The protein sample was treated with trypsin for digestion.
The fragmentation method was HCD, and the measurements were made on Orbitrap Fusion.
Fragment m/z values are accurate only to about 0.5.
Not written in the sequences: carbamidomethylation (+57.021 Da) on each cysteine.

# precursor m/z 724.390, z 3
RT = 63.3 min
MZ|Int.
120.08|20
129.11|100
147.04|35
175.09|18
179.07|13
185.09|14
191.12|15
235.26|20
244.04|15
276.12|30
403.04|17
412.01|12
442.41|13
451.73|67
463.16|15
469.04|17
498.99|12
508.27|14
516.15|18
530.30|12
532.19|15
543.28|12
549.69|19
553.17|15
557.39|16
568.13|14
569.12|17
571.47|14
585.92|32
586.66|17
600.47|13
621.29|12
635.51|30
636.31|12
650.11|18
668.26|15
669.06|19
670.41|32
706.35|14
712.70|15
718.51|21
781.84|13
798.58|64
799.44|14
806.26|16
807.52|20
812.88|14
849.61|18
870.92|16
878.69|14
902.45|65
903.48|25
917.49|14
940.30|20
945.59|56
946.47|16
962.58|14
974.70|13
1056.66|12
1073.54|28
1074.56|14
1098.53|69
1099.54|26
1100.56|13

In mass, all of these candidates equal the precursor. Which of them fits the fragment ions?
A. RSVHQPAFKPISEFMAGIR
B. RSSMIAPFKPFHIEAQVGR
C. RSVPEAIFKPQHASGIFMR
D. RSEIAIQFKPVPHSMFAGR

D, that is, RSEIAIQFKPVPHSMFAGR. Per candidate, the matched b and y ions number 5 for A, 5 for B, 5 for C and 16 for D.

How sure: confident
Matched peaks:
ion	m/z
imm(F)	120.08
a1	129.11
y1	175.09
y8²⁺	451.73
b5	557.39
b10²⁺	585.92
b11²⁺	635.51
y6	668.26
b6	670.41
precursor-H2O³⁺	718.51
b7	798.58
b7 iso1	799.44
y8	902.45
y8 iso1	903.48
a8	917.49
b8	945.59
b8 iso1	946.47
b9	1073.54
b9 iso1	1074.56
y10	1098.53
y10 iso1	1099.54